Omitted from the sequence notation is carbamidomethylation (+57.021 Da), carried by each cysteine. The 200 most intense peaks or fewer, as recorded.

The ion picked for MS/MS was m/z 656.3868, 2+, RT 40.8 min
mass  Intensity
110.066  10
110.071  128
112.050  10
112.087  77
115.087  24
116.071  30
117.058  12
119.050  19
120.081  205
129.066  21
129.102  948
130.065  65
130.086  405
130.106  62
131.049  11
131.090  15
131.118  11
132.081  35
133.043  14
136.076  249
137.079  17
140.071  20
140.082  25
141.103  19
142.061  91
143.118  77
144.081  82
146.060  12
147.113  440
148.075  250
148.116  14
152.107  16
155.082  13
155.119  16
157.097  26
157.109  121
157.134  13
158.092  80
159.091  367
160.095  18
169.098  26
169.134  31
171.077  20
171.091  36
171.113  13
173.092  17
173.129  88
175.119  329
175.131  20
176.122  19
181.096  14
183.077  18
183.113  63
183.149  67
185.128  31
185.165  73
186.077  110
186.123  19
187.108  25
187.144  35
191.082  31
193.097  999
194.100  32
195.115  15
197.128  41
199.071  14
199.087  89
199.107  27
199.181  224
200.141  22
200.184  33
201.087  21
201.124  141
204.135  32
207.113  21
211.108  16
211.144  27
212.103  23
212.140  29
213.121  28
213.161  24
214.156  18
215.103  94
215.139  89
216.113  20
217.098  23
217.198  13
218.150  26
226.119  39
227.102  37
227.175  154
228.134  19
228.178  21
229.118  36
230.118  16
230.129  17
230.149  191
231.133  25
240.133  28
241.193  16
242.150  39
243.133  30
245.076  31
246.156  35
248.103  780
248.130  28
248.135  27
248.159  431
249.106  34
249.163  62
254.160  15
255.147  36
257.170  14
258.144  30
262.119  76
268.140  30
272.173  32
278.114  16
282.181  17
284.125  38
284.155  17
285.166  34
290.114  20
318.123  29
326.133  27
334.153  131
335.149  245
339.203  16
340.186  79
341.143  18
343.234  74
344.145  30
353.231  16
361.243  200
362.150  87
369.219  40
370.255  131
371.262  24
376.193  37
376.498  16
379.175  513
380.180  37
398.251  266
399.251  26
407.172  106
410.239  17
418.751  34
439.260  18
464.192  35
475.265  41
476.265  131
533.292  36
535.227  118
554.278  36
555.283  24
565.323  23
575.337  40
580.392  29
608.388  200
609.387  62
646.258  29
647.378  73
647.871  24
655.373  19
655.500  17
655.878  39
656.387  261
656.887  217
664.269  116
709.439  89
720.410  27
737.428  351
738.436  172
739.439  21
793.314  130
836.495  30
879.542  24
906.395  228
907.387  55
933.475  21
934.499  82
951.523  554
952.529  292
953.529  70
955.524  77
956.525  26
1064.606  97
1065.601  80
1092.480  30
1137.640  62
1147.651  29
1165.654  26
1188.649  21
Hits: {"RQLPLEVDLTK": "almost certain, 99%"}
Explained intensity: 41%
Cleavages seen: 8 of 10
Organism: Homo sapiens
Observed mass: 1310.759 Da
Order taken from the database: R1-Q2, P4-L5
Fragment matches: 147.113 [y1] | 248.159 [y2] | 361.243 [y3] | 476.265 [y4] | 575.337 [y5] | 285.166 [b2] | 398.251 [b3] | 608.388 [b5] | 737.428 [b6] | 369.219 [b6²⁺] | 836.495 [b7] | 418.751 [b7²⁺] | 951.523 [b8] | 1064.606 [b9] | 1165.654 [b10] | 129.102 [y1-H2O] | 130.086 [y1-NH3] | 230.149 [y2-H2O] | 231.133 [y2-NH3] | 343.234 [y3-H2O] | 1137.640 [y10-H2O] | 268.140 [b2-NH3] | 410.239 [b7-NH3²⁺] | 934.499 [b8-NH3] | 1147.651 [b10-H2O] | 257.170 [a2] | 370.255 [a3] | 580.392 [a5] | 647.378 [prec-H2O²⁺] | 647.871 [prec-NH3²⁺] | 656.387 [prec²⁺] | 326.133 [EVD-H2O internal] | 339.203 [QLP internal] | 340.186 [PLE internal] | 344.145 [EVD internal] | 554.278 [PLEVD internal] | 112.087 [immonium R-NH3] | 130.106 [y1-H2O isotope] | 131.090 [y1-NH3 isotope] | 148.116 [y1 isotope] | 249.163 [y2 isotope] | 371.262 [a3 isotope] | 399.251 [b3 isotope] | 555.283 [PLEVD internal isotope] | 609.387 [b5 isotope] | 656.887 [prec²⁺ isotope] | 738.436 [b6 isotope] | 739.439 [b6 2nd isotope] | 952.529 [b8 isotope] | 953.529 [b8 2nd isotope] | 1065.601 [b9 isotope]

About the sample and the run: organism=Homo sapiens. Conditions of this sample: strain: HEK293T; material: cells; genotype: control shRNA; treatment: RAD52-FLAG bait; extract: anti-FLAG immunoprecipitation. Peptides were generated by digestion with trypsin. The mass spectrometer used was Q Exactive, with HCD as the fragmentation method.